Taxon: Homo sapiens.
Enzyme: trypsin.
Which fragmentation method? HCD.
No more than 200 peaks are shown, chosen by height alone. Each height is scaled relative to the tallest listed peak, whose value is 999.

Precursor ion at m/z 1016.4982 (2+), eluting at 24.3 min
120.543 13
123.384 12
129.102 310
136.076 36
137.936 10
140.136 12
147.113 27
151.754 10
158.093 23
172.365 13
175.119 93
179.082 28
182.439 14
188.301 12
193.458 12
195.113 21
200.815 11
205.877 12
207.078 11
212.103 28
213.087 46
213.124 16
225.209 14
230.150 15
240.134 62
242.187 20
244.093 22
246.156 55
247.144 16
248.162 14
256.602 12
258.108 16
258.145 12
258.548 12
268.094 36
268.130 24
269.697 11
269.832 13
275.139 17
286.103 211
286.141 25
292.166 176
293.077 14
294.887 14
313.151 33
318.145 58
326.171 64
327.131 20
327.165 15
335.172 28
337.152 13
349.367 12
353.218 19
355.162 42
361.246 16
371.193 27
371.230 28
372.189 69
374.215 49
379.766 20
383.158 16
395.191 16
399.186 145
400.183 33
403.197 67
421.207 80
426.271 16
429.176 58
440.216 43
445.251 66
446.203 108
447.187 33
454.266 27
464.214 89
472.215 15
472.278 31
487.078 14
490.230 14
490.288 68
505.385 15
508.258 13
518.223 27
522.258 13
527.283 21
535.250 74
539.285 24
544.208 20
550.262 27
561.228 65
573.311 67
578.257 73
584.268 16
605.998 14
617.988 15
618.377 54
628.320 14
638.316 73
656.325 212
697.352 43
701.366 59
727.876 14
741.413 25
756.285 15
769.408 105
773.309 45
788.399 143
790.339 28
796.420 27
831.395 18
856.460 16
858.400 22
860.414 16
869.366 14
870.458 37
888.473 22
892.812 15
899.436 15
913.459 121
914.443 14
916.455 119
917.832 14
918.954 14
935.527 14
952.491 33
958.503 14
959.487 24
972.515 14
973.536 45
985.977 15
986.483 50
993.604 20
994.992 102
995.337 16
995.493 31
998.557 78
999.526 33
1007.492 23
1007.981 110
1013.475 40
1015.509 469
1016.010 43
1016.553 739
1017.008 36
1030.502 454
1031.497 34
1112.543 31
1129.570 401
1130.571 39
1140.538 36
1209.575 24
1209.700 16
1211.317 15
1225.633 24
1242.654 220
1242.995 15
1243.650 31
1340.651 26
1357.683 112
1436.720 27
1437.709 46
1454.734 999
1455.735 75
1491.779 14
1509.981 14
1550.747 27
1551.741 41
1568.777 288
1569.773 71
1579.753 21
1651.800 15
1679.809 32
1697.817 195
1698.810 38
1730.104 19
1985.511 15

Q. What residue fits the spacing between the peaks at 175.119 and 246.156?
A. A gap of 71.037 fits alanine (A), residue mass 71.037.

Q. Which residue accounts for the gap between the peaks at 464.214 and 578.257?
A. The difference is 114.043, which corresponds to asparagine (N), residue mass 114.043.

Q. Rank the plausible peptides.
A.
  [Carbamyl]-YKENPDIVNQSQQAQAR 99%

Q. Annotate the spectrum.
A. 175.119: y1 +R | 246.156: y2 +A | 374.215: y3 +Q | 445.251: y4 +A | 573.311: y5 +Q | 701.366: y6 +Q | 788.399: y7 +S | 916.455: y8 +Q | 1030.502: y9 +N | 1129.570: y10 +V | 1242.654: y11 +I | 1357.683: y12 +D | 1454.734: y13 +P | 727.876: y13++ | 1568.777: y14 +N | 1697.817: y15 +E | 913.459: y16++ +K | 207.078: b1 +[Carbamyl]-Y | 335.172: b2 +K | 464.214: b3 +E | 578.257: b4 +N | 790.339: b6 +PD | 158.093: y1-NH3 | 899.436: y8-NH3 | 1013.475: y9-NH3 | 1112.543: y10-NH3 | 1225.633: y11-NH3 | 1340.651: y12-NH3 | 1436.720: y13-H2O | 1437.709: y13-NH3 | 1551.741: y14-NH3 | 1679.809: y15-H2O | 318.145: b2-NH3 | 446.203: b3-H2O | 447.187: b3-NH3 | 561.228: b4-NH3 | 773.309: b6-NH3 | 179.082: a1 | 550.262: a4 | 1007.492: precursor-H2O++ | 1007.981: precursor-NH3++ | 212.103: NP internal | 213.087: PD internal | 230.150: KE-CO internal | 240.134: KE-H2O internal | 244.093: EN internal | 258.145: KE internal | 326.171: PDI internal | 327.131: NPD internal | 372.189: KEN internal | 440.216: NPDI internal | 472.215: QSQQ internal | 539.285: PDIVN internal | 136.076: imm. Y | 1031.497: y9 M+1 | 1130.571: y10 M+1 | 1243.650: y11 M+1 | 1455.735: y13 M+1 | 1569.773: y14 M+1 | 1698.810: y15 M+1

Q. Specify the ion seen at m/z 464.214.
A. The signal at m/z 464.214 corresponds to b3, namely the first 3 residues (YKE), charge 1+.

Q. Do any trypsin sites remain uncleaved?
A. It contains 1, located after K2.